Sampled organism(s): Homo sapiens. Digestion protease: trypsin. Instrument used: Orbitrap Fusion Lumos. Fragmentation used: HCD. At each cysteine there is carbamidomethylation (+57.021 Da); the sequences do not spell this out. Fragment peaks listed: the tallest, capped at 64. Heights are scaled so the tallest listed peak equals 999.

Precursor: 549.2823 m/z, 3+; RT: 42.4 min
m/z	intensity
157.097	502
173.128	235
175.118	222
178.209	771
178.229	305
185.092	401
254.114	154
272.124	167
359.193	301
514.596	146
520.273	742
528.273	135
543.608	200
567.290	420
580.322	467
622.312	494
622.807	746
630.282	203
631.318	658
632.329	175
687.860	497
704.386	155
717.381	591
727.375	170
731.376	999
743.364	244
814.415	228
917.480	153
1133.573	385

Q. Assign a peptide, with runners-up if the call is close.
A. SPSLQSETVHYK[GG]R
ID confidence: 0.99

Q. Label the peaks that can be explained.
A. a2 157.097; y1 175.118; b2 185.092; b3-H2O 254.114; b3 272.124; y4^2 359.193; y12^3 520.273; parent-NH3^3 543.608; y8^2 567.290; y3 580.322; y9-H2O^2 622.312; y9-NH3^2 622.807; y9^2 631.318; y10^2 687.860; y4 717.381; y11^2 731.376; y8 1133.573